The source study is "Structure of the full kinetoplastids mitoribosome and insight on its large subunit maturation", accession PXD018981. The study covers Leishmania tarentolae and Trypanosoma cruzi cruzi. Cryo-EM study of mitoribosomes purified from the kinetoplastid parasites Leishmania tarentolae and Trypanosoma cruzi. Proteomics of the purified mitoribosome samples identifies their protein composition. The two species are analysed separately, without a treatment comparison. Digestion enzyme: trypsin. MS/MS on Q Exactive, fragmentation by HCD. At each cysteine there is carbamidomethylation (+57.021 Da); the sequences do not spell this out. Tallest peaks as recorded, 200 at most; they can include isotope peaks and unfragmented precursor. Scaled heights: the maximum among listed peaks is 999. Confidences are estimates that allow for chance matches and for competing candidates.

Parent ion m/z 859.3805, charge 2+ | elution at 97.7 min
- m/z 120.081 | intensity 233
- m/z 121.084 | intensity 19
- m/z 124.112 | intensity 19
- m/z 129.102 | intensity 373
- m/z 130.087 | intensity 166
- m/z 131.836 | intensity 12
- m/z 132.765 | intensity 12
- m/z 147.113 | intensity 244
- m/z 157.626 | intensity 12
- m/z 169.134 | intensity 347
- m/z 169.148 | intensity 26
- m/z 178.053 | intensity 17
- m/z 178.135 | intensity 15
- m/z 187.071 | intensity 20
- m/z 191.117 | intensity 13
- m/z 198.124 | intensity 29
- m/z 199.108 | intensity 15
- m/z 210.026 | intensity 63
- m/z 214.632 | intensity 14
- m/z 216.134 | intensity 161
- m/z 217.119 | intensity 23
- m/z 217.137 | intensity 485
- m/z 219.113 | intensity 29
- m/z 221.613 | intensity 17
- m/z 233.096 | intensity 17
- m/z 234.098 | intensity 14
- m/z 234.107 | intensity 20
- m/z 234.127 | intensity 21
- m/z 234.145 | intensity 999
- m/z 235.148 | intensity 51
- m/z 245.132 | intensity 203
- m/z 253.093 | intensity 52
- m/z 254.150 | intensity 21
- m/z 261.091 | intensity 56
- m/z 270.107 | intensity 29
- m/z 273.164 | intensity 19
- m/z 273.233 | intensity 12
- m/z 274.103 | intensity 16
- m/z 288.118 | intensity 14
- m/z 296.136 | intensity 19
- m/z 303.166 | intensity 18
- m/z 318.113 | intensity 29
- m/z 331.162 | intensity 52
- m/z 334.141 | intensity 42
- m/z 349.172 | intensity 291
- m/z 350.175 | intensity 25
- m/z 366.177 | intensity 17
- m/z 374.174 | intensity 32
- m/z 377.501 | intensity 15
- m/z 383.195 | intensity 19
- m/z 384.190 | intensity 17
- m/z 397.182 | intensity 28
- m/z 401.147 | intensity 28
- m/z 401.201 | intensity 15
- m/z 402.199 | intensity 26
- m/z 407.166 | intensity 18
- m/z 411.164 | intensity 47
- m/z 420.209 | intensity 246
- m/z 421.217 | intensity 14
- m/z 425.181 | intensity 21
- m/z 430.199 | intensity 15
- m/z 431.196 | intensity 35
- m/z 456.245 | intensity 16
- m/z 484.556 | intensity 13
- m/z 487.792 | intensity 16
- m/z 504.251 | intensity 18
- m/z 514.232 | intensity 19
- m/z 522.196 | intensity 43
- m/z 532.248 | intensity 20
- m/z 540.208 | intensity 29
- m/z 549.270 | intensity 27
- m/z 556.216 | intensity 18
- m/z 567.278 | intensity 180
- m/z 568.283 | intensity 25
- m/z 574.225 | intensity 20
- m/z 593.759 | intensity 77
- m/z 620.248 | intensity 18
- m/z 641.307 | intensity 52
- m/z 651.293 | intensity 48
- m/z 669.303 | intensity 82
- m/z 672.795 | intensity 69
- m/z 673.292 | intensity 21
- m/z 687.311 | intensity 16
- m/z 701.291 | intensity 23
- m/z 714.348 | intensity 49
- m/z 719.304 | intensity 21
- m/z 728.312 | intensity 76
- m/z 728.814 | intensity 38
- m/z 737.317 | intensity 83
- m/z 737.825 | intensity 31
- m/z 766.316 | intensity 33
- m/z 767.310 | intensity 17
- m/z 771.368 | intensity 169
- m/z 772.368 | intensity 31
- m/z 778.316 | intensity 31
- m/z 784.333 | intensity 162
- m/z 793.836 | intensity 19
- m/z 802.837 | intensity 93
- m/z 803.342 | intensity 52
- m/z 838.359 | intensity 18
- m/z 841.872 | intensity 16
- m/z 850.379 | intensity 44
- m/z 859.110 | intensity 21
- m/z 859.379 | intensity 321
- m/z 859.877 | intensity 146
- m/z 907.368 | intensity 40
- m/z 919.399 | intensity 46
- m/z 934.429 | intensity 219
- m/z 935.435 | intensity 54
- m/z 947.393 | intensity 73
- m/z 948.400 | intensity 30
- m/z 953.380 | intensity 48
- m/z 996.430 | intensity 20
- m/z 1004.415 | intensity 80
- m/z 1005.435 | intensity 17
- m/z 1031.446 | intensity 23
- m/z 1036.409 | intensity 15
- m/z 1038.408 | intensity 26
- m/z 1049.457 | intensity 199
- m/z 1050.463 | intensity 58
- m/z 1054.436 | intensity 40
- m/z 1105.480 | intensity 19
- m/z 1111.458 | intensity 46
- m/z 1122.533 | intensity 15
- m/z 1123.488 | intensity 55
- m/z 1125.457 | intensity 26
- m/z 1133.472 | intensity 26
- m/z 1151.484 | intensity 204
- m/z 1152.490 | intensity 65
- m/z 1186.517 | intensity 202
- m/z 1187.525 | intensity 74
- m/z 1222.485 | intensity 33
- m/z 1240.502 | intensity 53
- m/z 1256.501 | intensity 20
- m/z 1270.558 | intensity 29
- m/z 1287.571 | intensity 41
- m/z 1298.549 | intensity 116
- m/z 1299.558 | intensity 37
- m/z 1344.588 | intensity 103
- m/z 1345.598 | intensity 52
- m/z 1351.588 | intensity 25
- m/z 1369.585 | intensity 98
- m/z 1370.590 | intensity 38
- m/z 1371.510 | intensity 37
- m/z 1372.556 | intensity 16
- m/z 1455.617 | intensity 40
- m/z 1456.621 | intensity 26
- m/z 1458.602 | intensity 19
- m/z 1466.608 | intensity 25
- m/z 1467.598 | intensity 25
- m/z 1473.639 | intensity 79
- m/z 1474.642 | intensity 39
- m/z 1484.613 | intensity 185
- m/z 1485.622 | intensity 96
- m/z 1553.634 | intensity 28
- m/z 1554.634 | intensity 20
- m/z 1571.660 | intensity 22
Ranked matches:
  LMEGTHDYGFFADSK | 0.99
PTMs: none
Elemental formula: C77H108N18O25S
Theoretical neutral mass: 1716.7454 Da
Explained intensity: 83%
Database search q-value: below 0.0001
Observed mass: 1716.746 Da
Peak identities: y2 (234.145), a2 (217.137), y1-H2O (129.102), prec^2 (859.379), y3 (349.172), y4 (420.209), y1 (147.113), immonium F (120.081), y8 (934.429), b10 (1151.484), b2 (245.132), y10 (1186.517), y9 (1049.457), b13 (1484.613), y5 (567.278), y7 (771.368), y1-NH3 (130.087), b7 (784.333), y2-H2O (216.134), prec^2+i (859.877), b11 (1298.549), y12 (1344.588), b12 (1369.585), b13+i (1485.622), y14^2 (802.837), y13^2 (737.317), b6 (669.303), b9 (1004.415), y13 (1473.639), y10^2 (593.759), y13-H2O^2 (728.312), y10+i (1187.525), b8 (947.393), y12^2 (672.795), b10+i (1152.490), y9+i (1050.463), int ME (261.091), a10 (1123.488), y8+i (935.435), int HD (253.093), y12+i (1345.598), y14^2+i (803.342), a6 (641.307), y3-H2O (331.162), y2+i (235.148), y6 (714.348), b6-H2O (651.293), int GTHD (411.164), a8 (919.399), prec-H2O^2 (850.379), int FAD (334.141), y11 (1287.571), y13-H2O (1455.617), y13+i (1474.642), b12+i (1370.590), y13-H2O^2+i (728.814), b11+i (1299.558), b4 (431.196), b7-H2O (766.316), b3 (374.174), y7+i (772.368), y13^2+i (737.825), b8+i (948.400), int EGT-H2O (270.107), a11 (1270.558), int MEG (318.113), int FA (219.113), b14-H2O (1553.634), y5-H2O (549.270), b10-H2O (1133.472), a13 (1456.621), y4-H2O (402.199), y5+i (568.283), b13-H2O (1466.608), b12-H2O (1351.588), y3+i (350.175), y2-NH3 (217.119), y9-H2O (1031.446), b14 (1571.660), int EGTH (425.181), y12^2+i (673.292), b5 (532.248), b14-H2O+i (1554.634), int EG (187.071), int GTH (296.136), immonium F+i (121.084), b5-H2O (514.232), y14-H2O^2 (793.836), a5 (504.251), int ME-CO (233.096), int ADS (274.103), int EGT (288.118), int FA-CO (191.117)